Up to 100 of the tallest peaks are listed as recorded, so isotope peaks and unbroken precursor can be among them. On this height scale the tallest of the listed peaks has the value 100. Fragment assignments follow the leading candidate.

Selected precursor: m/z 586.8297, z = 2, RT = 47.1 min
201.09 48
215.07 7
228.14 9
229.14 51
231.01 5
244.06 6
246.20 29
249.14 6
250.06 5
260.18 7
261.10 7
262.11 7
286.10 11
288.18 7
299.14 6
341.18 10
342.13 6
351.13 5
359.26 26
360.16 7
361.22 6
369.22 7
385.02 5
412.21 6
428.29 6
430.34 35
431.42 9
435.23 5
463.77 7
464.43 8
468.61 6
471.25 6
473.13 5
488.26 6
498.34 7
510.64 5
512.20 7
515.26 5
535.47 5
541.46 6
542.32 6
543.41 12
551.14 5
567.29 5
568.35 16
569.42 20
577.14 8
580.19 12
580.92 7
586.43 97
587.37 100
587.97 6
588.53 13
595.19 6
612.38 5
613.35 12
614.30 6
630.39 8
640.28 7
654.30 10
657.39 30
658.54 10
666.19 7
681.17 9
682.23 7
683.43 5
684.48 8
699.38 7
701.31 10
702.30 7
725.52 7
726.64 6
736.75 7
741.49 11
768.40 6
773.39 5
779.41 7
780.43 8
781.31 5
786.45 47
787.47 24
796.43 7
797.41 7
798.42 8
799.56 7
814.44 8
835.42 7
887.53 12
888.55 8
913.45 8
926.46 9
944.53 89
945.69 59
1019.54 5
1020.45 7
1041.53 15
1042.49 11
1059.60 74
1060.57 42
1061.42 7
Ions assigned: 246.20 y2 +VK; 359.26 y3 +L; 430.34 y4 +A; 543.41 y5 +I; 657.39 y6 +N; 786.45 y7 +E; 887.53 y8 +T; 944.53 y9 +G; 1059.60 y10 +D; 229.14 b2 +LD; 286.10 b3 +G; 630.39 b6 +TEN; 814.44 b8 +IA; 228.14 y2-H2O; 341.18 y3-H2O; 768.40 y7-H2O; 1041.53 y10-H2O; 369.22 b4-H2O; 613.35 b6-NH3; 796.43 b8-H2O; 201.09 a2; 488.26 a5; 360.16 y3 isotope; 431.42 y4 isotope; 614.30 b6-NH3 isotope; 658.54 y6 isotope; 787.47 y7 isotope; 888.55 y8 isotope; 945.69 y9 isotope; 1042.49 y10-H2O isotope; 1060.57 y10 isotope
Top hit: LDGTENIALVK
Assignment confidence: 99%
Competing matches: none
Bonds covered: 9 of 10 | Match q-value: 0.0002 | Stretches of unproven order: V10-K11

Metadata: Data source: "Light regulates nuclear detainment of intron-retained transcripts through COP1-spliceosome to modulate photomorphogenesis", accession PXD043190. The specimen is from Arabidopsis thaliana. Recorded for this sample: genotype: DCS6 overexpression (YFP tag); treatment: immunoprecipitation bait DCS6 (YFP tag). The protein sample was treated with trypsin for digestion. Instrument: Orbitrap Fusion; fragmentation: HCD. MS2 resolution: low (0.5 m/z tolerance).